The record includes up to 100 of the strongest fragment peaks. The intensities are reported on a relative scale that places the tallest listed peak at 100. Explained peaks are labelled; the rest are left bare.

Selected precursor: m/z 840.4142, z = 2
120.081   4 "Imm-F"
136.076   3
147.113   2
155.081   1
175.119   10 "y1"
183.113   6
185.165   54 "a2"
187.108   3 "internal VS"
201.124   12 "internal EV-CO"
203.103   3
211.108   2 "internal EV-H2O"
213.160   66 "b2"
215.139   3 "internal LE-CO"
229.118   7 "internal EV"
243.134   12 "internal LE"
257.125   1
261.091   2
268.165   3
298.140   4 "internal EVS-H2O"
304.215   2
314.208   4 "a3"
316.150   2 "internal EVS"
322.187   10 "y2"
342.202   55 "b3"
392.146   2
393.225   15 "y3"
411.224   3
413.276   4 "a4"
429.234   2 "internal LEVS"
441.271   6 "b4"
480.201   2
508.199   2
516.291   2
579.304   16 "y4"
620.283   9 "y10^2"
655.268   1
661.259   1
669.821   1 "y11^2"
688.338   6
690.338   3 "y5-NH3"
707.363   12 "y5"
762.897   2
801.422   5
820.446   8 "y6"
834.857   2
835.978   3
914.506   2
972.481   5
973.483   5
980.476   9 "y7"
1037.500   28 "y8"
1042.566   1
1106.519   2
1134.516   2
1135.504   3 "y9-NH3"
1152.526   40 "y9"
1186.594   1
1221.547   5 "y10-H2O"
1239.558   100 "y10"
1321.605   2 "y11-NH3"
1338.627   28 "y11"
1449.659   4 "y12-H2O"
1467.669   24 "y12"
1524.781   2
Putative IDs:
- VLEVSN(+0.98)GC(+57.02)LQWAFR (99%)
Mods: deamidation on N6 and carbamidomethylation on C8 | Chemical formula: C75H114N20O22S | Share of listed intensity explained: 88% | Protein match: Slr0023 protein (slr0023, Q55441) | Observed mass: 1678.814 Da | Residues whose order the peaks leave open: V1-L2

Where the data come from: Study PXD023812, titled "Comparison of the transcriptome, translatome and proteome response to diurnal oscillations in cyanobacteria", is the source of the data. Sampled organism(s): Synechocystis sp. PCC 6803 substr. GT-I. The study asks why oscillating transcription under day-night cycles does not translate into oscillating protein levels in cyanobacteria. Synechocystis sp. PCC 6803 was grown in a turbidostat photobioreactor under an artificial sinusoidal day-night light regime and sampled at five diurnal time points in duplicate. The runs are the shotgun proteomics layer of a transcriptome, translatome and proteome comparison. Experimental condition: strain: PCC 6803 substrain GT-I; material: cells; medium: BG-11; setting: turbidostat photobioreactor, artificial day-night light regime, 7% CO2. Cleavage enzyme: trypsin. Which instrument and fragmentation? Q Exactive HF and HCD.